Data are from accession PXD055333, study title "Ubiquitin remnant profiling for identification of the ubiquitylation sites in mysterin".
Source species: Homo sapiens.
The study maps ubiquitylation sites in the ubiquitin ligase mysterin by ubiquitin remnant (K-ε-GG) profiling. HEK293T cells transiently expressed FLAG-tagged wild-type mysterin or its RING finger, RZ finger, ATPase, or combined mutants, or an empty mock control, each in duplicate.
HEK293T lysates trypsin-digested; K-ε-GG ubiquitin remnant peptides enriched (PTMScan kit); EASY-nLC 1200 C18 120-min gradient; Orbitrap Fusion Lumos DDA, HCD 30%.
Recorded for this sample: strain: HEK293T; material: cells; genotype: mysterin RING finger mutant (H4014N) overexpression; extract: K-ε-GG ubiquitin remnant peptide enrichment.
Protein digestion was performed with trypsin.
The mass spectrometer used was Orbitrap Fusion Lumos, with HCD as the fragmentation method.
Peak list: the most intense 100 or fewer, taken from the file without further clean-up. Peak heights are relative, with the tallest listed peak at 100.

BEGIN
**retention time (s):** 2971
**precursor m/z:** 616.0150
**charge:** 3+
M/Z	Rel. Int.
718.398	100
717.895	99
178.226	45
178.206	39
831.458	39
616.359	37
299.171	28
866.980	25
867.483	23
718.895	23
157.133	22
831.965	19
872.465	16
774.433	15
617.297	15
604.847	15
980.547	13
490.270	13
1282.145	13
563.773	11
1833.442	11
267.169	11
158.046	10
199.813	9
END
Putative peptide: LANLPEEVIQK[+114.0429]GHRK [0.65]; else LANLPEEVIQKGHRK[+114.0429] [0.20]
Measured neutral mass: 1845.023 Da
Peak identities (best match): a2 at 157.133 | b3 at 299.171 | y9++ at 604.847 | y11++ at 717.895 | y11++ isotope at 718.398 | y11++ 2nd isotope at 718.895 | y12++ at 774.433 | y13++ at 831.458 | y13++ isotope at 831.965 | y14++ at 866.980 | y14++ isotope at 867.483